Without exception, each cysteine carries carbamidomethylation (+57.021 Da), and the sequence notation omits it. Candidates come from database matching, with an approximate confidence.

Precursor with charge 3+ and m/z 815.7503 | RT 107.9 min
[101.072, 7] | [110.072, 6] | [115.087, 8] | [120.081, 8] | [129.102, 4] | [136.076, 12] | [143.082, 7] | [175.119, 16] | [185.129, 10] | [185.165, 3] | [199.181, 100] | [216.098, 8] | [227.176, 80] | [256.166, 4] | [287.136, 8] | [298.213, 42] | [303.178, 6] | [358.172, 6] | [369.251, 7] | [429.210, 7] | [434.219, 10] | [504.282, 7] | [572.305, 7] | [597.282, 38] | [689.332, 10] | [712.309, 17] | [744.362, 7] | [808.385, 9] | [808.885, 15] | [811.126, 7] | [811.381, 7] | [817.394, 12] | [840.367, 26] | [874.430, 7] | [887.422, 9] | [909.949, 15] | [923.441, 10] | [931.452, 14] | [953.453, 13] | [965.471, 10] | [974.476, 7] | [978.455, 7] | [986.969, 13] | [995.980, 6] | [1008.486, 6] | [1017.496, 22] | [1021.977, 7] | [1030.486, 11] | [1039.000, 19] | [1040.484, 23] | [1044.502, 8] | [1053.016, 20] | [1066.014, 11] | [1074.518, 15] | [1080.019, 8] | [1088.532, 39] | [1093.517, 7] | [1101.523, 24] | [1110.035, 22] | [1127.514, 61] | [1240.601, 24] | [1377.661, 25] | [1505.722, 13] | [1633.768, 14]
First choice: LLAASQAR[+0.9840]QQHLSSLQDYMQR
Estimated confidence: 0.80
Competing matches: LLAASQARQ[+0.9840]QHLSSLQDYMQR, probability 0.10; LLAASQARQQ[+0.9840]HLSSLQDYMQR, probability 0.05
The peaks do not settle the modification site.
Protein match: Periplakin (PPL, O60437); Protein's organism: Homo sapiens; Neutral mass: 2444.229 Da
Marked peaks, taking the likeliest candidate: 101.072 is immonium Q; 110.072 is immonium H; 115.087 is internal AA-CO; 136.076 is immonium Y; 143.082 is internal AA; 175.119 is y1; 185.129 is internal LA; 199.181 is a2; 216.098 is internal SQ; 227.176 is b2; 256.166 is internal LAA; 287.136 is internal ASQ; 298.213 is b3; 303.178 is y2; 358.172 is internal AASQ; 369.251 is b4; 434.219 is y3; 597.282 is y4; 689.332 is y11^2; 712.309 is y5; 744.362 is y12-H2O^2; 808.385 is y13-H2O^2; 808.885 is y13-NH3^2; 817.394 is y13^2; 840.367 is y6; 887.422 is y14-NH3^2; 931.452 is y15^2; 953.453 is y7; 986.969 is y16-NH3^2; 1030.486 is y17-NH3^2; 1039.000 is y17^2; 1040.484 is y8; 1066.014 is y18-NH3^2; 1074.518 is y18^2; 1101.523 is y19-NH3^2; 1110.035 is y19^2; 1127.514 is y9; 1240.601 is y10; 1377.661 is y11; 1505.722 is y12; 1633.768 is y13

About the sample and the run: The sample material stems from Homo sapiens. Recorded for this sample: material: stimulated saliva; extract: LysC and trypsin digest; method: nano-LC C18 reversed phase, Q Exactive HF, top12 DDA HCD. Cleaved with trypsin. MS/MS fragmentation: HCD.